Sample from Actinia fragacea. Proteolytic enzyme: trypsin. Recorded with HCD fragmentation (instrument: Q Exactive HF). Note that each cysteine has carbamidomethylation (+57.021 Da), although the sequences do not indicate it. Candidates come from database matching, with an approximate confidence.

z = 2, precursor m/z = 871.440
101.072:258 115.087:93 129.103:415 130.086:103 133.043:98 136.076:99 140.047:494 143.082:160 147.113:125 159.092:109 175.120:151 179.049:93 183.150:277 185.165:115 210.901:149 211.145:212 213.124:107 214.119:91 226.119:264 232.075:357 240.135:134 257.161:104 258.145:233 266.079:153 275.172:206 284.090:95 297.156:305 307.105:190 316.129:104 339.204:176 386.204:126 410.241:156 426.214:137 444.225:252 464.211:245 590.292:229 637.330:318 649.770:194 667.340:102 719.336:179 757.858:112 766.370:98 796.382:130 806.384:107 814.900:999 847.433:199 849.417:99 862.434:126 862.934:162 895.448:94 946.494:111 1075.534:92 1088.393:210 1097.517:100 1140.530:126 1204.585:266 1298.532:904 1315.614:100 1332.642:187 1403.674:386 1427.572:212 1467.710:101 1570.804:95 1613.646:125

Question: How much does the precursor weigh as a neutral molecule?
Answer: The expression (m/z − 1.00728) × 2 evaluates to 1740.865 Da.

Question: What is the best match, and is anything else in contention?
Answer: LPQAQEEVKEWEQK
Confidence in the match: confident, 99%
Other contenders: none

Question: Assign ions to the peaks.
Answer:
147.113  y1
275.172  y2
590.292  y4
719.336  y5
847.433  y6
946.494  y7
1075.534  y8
1204.585  y9
1332.642  y10
1403.674  y11
766.370  y12(2+)
814.900  y13(2+)
211.145  b2
339.204  b3
410.241  b4
667.340  b6
796.382  b7
895.448  b8
1467.710  b12
129.103  y1-H2O
130.086  y1-NH3
257.161  y2-H2O
258.145  y2-NH3
386.204  y3-H2O
1315.614  y10-NH3
757.858  y12-NH3(2+)
806.384  y13-NH3(2+)
183.150  a2
862.434  precursor-H2O(2+)
862.934  precursor-NH3(2+)
226.119  internal-PQ
297.156  internal-PQA
316.129  internal-EW
426.214  internal-KEW-H2O
444.225  internal-KEW
101.072  Q immonium
159.092  W immonium

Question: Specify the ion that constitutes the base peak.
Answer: m/z 814.900 = y13(2+); the last 13 residues (PQAQEEVKEWEQK), charge 2+.

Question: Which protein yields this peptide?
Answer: Sorting nexin-2 (LOC116297462, A0A6P8IA27, Actinia tenebrosa), residues 417 to 430.